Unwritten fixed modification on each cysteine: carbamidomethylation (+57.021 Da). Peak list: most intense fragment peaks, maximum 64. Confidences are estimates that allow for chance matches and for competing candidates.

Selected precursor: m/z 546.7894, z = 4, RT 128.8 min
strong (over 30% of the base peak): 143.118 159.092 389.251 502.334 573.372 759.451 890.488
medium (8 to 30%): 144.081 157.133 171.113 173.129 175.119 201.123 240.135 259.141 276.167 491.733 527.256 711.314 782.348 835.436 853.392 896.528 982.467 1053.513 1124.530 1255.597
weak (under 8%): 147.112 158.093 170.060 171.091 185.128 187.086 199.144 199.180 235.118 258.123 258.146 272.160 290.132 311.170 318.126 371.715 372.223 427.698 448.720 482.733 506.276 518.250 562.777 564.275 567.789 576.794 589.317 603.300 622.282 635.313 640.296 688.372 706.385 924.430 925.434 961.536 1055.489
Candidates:
* GLSIAPHTVEM(ox)AAMWAILTR - uncertain, 50%
* GISIAPHTVEM(ox)AAMWAILTR - uncertain, 50%
The sequence fits with Ile and with Leu.
Measured neutral mass: 2183.128 Da
Peak identities (best match):
ion	m/z
y1 +R	175.119
y2 +T	276.167
y3 +L	389.251
y4 +I	502.334
y5 +A	573.372
y6 +W	759.451
y7 +M	890.488
y8 +A	961.536
b2 +GL	171.113
b3 +S	258.146
b11++	576.794
y1-NH3	158.093
y2-NH3	259.141
y3-NH3	372.223
y6-NH3++	371.715
b3-H2O	240.135
b11-H2O++	567.789
b12-H2O++	603.300
a2	143.118
int(IA-CO)	157.133
int(LS-CO)	173.129
int(IA)	185.128
int(LS)	201.123
int(PH)	235.118
int(WA)	258.123
int(SIA)	272.160
int(MW-CO)	290.132
int(MW)	318.126
int(PHTVE)	564.275
int(PHTVEM(ox))	711.314
W immonium	159.092

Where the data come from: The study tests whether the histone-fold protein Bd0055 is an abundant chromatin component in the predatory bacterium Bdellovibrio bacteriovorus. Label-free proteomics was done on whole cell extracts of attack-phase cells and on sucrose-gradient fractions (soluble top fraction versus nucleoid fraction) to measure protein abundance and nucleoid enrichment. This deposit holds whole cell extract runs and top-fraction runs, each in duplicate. Sample details: organism: Bdellovibrio bacteriovorus; material: cells; extract: whole cell extract; method: Q Exactive, HCD, 120 min gradient. Enzyme used for proteolysis: trypsin. Note that fragmentation was by HCD.